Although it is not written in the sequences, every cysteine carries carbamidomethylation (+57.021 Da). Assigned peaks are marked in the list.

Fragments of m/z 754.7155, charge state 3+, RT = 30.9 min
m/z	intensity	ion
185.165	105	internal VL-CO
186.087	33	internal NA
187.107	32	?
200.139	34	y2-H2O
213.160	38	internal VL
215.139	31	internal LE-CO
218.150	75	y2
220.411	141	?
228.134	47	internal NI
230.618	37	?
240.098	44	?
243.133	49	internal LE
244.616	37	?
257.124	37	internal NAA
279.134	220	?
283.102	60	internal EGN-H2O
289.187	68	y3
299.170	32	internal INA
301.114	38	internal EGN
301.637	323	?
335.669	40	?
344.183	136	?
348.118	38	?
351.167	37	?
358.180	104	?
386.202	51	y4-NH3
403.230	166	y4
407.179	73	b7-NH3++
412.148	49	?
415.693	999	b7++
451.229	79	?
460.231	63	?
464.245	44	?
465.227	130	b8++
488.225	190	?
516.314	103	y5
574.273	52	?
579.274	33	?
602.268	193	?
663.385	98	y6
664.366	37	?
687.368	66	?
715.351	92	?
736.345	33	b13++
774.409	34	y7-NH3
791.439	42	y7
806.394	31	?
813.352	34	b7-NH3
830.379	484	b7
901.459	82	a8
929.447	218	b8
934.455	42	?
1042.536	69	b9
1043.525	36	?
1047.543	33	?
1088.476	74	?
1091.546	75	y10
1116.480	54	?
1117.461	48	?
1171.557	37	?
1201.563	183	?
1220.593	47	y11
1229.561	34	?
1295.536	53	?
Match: LGEHNIKVLEGNEQFINAAK with a potassium ion in place of a proton (+37.956 Da) (unlocalised)
Probability correct: 90%
Observed mass: 2261.125 Da

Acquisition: Digestion of the proteins employed trypsin. Precursors were fragmented using HCD; instrument: Q Exactive HF.